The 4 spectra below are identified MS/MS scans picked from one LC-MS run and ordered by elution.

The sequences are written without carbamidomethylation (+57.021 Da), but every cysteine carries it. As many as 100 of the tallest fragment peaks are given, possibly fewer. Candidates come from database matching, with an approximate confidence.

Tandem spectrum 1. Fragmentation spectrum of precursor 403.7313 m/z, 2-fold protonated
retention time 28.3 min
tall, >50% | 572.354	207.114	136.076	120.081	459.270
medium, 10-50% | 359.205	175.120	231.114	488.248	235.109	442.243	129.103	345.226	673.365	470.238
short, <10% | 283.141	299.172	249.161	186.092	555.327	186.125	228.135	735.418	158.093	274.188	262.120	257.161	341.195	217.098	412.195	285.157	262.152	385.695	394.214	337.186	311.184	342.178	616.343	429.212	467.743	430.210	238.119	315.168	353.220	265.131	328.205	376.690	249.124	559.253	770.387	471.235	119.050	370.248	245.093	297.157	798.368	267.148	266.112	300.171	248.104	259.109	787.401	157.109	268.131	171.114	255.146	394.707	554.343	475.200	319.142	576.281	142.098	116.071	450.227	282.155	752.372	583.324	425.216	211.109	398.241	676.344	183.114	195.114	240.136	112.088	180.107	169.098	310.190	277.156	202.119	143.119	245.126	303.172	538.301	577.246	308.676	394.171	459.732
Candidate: AYLNAVR - very high, 99%
Fragment annotation:
175.120  y1
274.188  y2
345.226  y3
459.270  y4
572.354  y5
735.418  y6
235.109  b2
157.109  y1-H2O
158.093  y1-NH3
257.161  y2-NH3
442.243  y4-NH3
555.327  y5-NH3
217.098  b2-H2O
207.114  a2
143.119  internal AV-CO
171.114  internal AV
228.135  internal LN
249.161  internal YL-CO
277.156  internal YL
285.157  internal NAV
299.172  internal LNA
398.241  internal LNAV
112.088  immonium R-NH3
136.076  immonium Y

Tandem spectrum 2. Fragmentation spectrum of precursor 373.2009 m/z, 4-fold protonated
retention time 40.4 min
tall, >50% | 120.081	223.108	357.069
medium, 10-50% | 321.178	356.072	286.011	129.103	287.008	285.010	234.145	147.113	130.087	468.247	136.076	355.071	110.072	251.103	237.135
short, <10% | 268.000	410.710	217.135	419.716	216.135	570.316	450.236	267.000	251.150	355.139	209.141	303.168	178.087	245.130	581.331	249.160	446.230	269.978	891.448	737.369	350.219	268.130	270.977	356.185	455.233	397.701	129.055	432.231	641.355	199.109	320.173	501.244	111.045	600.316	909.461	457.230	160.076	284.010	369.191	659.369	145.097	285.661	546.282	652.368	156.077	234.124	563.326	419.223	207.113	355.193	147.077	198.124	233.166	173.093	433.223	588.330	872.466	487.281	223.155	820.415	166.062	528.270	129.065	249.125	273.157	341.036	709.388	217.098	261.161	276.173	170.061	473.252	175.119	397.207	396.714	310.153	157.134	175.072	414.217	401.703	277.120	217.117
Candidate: SYLHVHTALFSSK - very high, 99%
Fragment annotation:
147.113  y1
234.145  y2
321.178  y3
468.247  y4
581.331  y5
652.368  y6
251.103  b2
501.244  b4
600.316  b5
737.369  b6
369.191  b6^2+
419.716  b7^2+
909.461  b8
455.233  b8^2+
129.103  y1-H2O
130.087  y1-NH3
216.135  y2-H2O
217.117  y2-NH3
303.168  y3-H2O
450.236  y4-H2O
563.326  y5-H2O
872.466  y8-H2O
820.415  b7-H2O
410.710  b7-H2O^2+
891.448  b8-H2O
446.230  b8-H2O^2+
223.108  a2
473.252  a4
145.097  internal TA-CO
147.077  internal SS-CO
173.093  internal TA
175.072  internal SS
209.141  internal HV-CO
223.155  internal LH-CO
233.166  internal LF-CO
237.135  internal HV
251.150  internal LH
261.161  internal LF
310.153  internal HTA
350.219  internal LHV
414.217  internal YLH
487.281  internal LHVH
110.072  immonium H
120.081  immonium F
136.076  immonium Y

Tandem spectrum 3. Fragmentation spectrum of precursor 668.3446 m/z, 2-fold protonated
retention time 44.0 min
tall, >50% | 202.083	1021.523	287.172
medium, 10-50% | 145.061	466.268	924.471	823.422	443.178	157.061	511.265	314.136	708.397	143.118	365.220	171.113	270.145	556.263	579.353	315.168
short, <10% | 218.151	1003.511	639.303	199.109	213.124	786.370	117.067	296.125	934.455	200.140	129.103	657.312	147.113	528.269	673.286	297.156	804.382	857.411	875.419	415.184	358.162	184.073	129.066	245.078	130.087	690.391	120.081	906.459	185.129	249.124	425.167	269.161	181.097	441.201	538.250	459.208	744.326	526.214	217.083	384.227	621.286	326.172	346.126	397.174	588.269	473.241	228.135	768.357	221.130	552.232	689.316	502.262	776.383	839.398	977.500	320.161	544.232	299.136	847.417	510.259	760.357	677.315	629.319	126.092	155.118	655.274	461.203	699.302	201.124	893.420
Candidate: SGGLPTDEITFAK - very high, 99%
Fragment annotation:
147.113  y1
218.151  y2
365.220  y3
466.268  y4
579.353  y5
708.397  y6
823.422  y7
924.471  y8
1021.523  y9
511.265  y9^2+
145.061  b2
202.083  b3
315.168  b4
129.103  y1-H2O
130.087  y1-NH3
200.140  y2-H2O
201.124  y2-NH3
690.391  y6-H2O
906.459  y8-H2O
1003.511  y9-H2O
502.262  y9-H2O^2+
184.073  b3-H2O
297.156  b4-H2O
117.067  a2
287.172  a4
143.118  internal GL-CO
171.113  internal GL
181.097  internal PT-H2O
199.109  internal PT
217.083  internal TD
221.130  internal TF-CO
228.135  internal GGL
245.078  internal DE
249.124  internal TF
296.125  internal PTD-H2O
314.136  internal PTD
320.161  internal TFA
346.126  internal TDE
358.162  internal DEI
443.178  internal PTDE
459.208  internal TDEI
556.263  internal PTDEI
657.312  internal PTDEIT
120.081  immonium F

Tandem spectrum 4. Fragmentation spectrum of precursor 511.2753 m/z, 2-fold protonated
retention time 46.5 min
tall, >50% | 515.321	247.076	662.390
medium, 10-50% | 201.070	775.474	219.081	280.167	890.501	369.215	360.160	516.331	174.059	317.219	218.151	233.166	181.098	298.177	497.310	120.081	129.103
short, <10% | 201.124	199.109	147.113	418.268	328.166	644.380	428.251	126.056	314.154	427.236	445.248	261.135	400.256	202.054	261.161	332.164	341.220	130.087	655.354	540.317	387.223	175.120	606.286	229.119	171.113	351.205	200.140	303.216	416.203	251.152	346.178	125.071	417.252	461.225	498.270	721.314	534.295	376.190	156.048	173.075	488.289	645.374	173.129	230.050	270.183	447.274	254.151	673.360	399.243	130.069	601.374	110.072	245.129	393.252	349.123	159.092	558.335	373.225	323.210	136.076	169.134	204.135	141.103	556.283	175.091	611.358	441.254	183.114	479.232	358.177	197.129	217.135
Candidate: MDIFPTVAK - very high, 99%
Fragment annotation:
147.113  y1
218.151  y2
317.219  y3
418.268  y4
515.321  y5
662.390  y6
775.474  y7
890.501  y8
247.076  b2
360.160  b3
129.103  y1-H2O
130.087  y1-NH3
200.140  y2-H2O
201.124  y2-NH3
400.256  y4-H2O
497.310  y5-H2O
644.380  y6-H2O
219.081  a2
332.164  a3
171.113  internal VA
181.098  internal PT-H2O
199.109  internal PT
217.135  internal FP-CO
229.119  internal DI
233.166  internal IF-CO
245.129  internal FP
261.161  internal IF
280.167  internal PTV-H2O
298.177  internal PTV
328.166  internal FPT-H2O
346.178  internal FPT
369.215  internal PTVA
376.190  internal DIF
445.248  internal FPTV
120.081  immonium F

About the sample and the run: Organism(s): Homo sapiens. Which fragmentation method? HCD.